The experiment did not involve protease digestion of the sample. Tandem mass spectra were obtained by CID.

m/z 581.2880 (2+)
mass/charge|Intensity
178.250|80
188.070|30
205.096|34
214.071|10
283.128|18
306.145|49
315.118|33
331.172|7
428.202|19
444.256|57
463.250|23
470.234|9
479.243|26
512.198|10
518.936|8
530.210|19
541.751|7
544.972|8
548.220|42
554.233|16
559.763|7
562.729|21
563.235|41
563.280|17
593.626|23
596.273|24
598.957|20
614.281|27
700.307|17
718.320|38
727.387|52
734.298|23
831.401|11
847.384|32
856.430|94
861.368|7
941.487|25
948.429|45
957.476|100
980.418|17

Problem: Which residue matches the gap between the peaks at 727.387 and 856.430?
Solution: The residue mass of glutamate (E) is 129.043, which matches the gap of 129.043.

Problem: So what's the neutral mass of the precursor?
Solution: Neutral mass: 1160.561 Da; formula: (m/z − 1.00728) × 2.

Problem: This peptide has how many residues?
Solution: 9 residues.

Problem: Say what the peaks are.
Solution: y1 +W 205.096 | y2 +T 306.145 | y5 +PWE 718.320 | y6 +L 831.401 | b3 +SSR 331.172 | b4 +L 444.256 | b6 +PW 727.387 | b7 +E 856.430 | b8 +T 957.476 | b8^2 479.243 | y5-H2O 700.307 | b8-H2O^2 470.234

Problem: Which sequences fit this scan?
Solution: SSRLPWETW
Confidence in the match: confident

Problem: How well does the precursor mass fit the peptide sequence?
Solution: Theoretical m/z 581.2880; mass error 0.0 ppm.

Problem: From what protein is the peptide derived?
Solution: DNA-binding protein RFX5 (RFX5, P48382), residues 495 to 503.